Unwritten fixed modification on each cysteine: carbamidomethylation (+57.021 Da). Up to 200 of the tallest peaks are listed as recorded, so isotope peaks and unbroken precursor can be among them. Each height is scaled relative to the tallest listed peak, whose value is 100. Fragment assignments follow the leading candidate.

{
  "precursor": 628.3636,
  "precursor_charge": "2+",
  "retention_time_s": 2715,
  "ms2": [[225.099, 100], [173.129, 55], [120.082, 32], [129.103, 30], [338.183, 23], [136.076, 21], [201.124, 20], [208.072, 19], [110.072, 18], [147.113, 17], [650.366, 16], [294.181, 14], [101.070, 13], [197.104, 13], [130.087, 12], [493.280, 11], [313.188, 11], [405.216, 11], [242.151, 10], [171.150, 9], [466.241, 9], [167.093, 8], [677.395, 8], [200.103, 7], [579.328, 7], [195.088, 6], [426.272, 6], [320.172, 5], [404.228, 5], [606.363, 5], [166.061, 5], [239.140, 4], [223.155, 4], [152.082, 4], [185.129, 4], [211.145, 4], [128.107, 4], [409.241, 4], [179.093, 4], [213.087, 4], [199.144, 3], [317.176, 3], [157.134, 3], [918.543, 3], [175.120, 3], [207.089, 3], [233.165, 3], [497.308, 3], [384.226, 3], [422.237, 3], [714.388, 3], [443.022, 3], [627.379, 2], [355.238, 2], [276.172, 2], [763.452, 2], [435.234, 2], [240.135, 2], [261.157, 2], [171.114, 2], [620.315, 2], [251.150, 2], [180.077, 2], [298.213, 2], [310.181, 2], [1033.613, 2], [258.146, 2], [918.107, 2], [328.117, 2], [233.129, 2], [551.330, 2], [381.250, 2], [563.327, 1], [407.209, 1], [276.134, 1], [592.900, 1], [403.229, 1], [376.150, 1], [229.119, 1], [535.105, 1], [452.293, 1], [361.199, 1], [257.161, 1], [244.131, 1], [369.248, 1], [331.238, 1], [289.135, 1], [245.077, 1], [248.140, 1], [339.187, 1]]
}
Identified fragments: 147.113 (y1 +K); 294.181 (y2 +F); 422.237 (y3 +Q); 493.280 (y4 +A); 606.363 (y5 +I); 677.395 (y6 +A); 918.543 (y8 +QL); 225.099 (b2 +SH); 338.183 (b3 +I); 466.241 (b4 +Q); 579.328 (b5 +L); 650.366 (b6 +A); 763.452 (b7 +I); 129.103 (y1-H2O); 130.087 (y1-NH3); 276.172 (y2-H2O); 404.228 (y3-H2O); 405.216 (y3-NH3); 207.089 (b2-H2O); 320.172 (b3-H2O); 317.176 (b6-NH3++); 409.241 (b8-NH3++); 197.104 (a2); 551.330 (a5); 157.134 (int. LA-CO); 185.129 (int. LA); 200.103 (int. AQ); 223.155 (int. HI-CO); 242.151 (int. IQ); 248.140 (int. QF-CO); 251.150 (int. HI); 276.134 (int. QF); 298.213 (int. LAI); 313.188 (int. QLA); 355.238 (int. IQL); 369.248 (int. LAIA); 384.226 (int. AIAQ); 426.272 (int. IQLA); 101.070 (immonium Q); 110.072 (immonium H); 120.082 (immonium F); 339.187 (b3 iso1)
Peptide matches:
1) SHIQLAIAQFK (0.99)
Source protein: Aminopeptidase P family protein (FUT82_13130, A0A0B7GR24)
Protein positions: 424-434

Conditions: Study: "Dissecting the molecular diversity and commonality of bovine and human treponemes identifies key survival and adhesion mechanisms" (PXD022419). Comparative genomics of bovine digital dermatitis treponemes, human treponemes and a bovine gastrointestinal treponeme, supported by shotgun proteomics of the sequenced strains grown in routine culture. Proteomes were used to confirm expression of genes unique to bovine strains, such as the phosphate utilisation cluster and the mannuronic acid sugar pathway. Experimental condition: material: cell pellet. Protein cleavage by trypsin. Which instrument? Q Exactive.